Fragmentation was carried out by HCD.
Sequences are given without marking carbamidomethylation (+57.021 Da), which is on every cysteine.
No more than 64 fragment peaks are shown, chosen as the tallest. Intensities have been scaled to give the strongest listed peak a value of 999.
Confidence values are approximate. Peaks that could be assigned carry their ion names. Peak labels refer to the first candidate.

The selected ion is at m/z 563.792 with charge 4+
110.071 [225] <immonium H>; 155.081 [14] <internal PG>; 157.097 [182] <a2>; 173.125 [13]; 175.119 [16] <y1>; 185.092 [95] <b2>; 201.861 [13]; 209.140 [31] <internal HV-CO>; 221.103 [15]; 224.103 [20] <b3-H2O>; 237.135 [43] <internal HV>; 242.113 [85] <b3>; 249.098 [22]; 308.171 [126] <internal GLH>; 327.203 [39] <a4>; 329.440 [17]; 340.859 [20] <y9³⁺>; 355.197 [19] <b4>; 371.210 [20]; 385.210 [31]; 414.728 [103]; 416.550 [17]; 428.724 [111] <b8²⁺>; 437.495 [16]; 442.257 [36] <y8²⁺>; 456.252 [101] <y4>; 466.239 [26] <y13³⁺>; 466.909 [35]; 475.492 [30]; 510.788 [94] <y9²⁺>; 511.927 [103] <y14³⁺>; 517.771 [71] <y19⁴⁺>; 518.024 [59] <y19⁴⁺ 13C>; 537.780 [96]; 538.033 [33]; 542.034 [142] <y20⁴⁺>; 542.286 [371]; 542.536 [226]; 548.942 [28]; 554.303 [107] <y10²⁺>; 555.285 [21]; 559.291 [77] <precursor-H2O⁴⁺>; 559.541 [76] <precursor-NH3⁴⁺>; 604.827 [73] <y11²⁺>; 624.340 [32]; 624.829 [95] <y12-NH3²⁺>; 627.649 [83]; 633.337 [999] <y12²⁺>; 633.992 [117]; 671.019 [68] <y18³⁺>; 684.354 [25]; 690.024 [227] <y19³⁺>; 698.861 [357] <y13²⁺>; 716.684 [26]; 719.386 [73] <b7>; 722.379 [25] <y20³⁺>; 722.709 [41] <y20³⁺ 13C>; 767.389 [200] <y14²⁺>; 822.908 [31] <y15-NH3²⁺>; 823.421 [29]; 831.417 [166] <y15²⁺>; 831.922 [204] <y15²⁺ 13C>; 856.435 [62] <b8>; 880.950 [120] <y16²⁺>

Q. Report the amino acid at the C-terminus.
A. The residue is arginine (R).

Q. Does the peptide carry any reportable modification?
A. No.

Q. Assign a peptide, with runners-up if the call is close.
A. SPGLHVQHMGTSHGITRPSPR, 99%